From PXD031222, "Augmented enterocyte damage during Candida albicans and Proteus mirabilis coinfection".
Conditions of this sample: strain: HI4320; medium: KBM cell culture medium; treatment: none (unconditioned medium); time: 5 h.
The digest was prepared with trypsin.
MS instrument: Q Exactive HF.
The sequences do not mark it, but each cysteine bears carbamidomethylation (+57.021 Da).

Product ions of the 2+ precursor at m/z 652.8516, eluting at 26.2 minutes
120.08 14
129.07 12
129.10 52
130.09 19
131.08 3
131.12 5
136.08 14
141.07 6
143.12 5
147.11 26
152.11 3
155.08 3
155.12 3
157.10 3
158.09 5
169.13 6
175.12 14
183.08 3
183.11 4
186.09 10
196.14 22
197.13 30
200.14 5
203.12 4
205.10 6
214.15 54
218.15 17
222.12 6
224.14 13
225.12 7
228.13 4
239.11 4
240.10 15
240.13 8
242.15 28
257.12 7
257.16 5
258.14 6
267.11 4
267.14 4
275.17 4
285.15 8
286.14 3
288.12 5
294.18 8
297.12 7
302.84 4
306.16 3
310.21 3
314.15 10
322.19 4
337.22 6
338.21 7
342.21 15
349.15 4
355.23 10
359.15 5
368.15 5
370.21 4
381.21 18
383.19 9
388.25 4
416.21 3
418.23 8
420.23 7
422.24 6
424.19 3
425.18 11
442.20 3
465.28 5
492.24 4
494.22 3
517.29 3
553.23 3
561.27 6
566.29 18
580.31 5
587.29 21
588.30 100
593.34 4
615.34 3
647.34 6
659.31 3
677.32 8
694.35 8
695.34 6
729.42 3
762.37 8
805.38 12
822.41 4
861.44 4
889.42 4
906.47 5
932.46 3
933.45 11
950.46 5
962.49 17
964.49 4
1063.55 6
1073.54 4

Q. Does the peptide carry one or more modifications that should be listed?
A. None.

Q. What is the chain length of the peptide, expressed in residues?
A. 11 amino acid residues.

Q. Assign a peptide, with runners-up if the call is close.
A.
1. QLLQQQGQYAK 99%

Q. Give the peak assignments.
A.
m/z 147.11: y1+
m/z 218.15: y2+
m/z 381.21: y3+
m/z 566.29: y5+
m/z 694.35: y6+
m/z 822.41: y7+
m/z 1063.55: y9+
m/z 242.15: b2+
m/z 355.23: b3+
m/z 129.10: y1-H2O+
m/z 130.09: y1-NH3+
m/z 200.14: y2-H2O+
m/z 492.24: y4-NH3+
m/z 677.32: y6-NH3+
m/z 805.38: y7-NH3+
m/z 933.45: y8-NH3+
m/z 580.31: y10-NH3++
m/z 224.14: b2-H2O+
m/z 225.12: b2-NH3+
m/z 337.22: b3-H2O+
m/z 338.21: b3-NH3+
m/z 465.28: b4-H2O+
m/z 593.34: b5-H2O+
m/z 906.47: b8-H2O+
m/z 214.15: a2+
m/z 314.15: int(QQG)
m/z 349.15: int(GQY)
m/z 370.21: int(LQQ)
m/z 442.20: int(QQQG)
m/z 136.08: imm Y

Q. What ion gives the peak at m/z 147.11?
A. The peak at m/z 147.11 is the ion y1+, which here means the last residue (K), charge 1+.